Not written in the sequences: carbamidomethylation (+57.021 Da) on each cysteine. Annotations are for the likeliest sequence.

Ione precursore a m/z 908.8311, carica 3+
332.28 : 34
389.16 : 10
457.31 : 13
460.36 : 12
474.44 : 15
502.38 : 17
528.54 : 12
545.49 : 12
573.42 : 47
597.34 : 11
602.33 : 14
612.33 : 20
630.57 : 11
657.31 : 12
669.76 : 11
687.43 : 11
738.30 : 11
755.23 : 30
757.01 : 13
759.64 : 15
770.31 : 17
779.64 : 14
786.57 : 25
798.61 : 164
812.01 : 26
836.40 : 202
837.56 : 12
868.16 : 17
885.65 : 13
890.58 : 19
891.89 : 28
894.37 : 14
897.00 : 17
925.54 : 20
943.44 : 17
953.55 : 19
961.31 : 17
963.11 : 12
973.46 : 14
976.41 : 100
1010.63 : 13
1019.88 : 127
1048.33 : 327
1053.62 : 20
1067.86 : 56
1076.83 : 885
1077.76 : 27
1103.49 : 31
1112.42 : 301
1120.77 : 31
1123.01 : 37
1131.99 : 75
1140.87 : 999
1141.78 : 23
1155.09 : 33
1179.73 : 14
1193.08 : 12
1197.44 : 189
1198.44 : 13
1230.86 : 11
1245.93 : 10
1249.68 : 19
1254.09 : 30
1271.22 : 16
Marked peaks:
976.41,y17²⁺
1019.88,y18²⁺
1048.33,y19²⁺
1076.83,y20²⁺
1112.42,y21²⁺
1140.87,y22²⁺
1197.44,y23²⁺
798.61,y23³⁺
1254.09,y24²⁺
836.40,y24³⁺
332.28,b3
573.42,b6
1067.86,y20-H2O²⁺
612.33,b7-H2O
Candidate: AFLLGAGGSTDLINAIELASQYDK(+8.01)LK(+8.01) (prob. 0.99)
Mods: a heavy SILAC label on K24 and a heavy SILAC label on K26 | Elemental formula: C110[13C]12H198N26[15N]4O39 | Monoisotopic mass: 2723.4716 Da | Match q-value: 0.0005 | Protein match: Protein DltD (dltD, A0A0H3K6Z5) | Organism: Staphylococcus aureus

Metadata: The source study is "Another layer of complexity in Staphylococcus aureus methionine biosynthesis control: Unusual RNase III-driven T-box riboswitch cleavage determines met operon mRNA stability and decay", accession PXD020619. Species of origin: Staphylococcus aureus subsp. aureus str. Newman. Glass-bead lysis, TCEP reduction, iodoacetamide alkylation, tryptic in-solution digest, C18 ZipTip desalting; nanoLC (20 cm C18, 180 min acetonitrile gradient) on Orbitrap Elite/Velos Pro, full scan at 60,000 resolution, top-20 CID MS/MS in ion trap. Conditions of this sample: strain: Newman; material: cells; medium: chemically defined medium without methionine; treatment: methionine addition after methionine deprivation; dose: 10 mM methionine. Proteolysis: trypsin. Fragment tolerance: 0.5 m/z.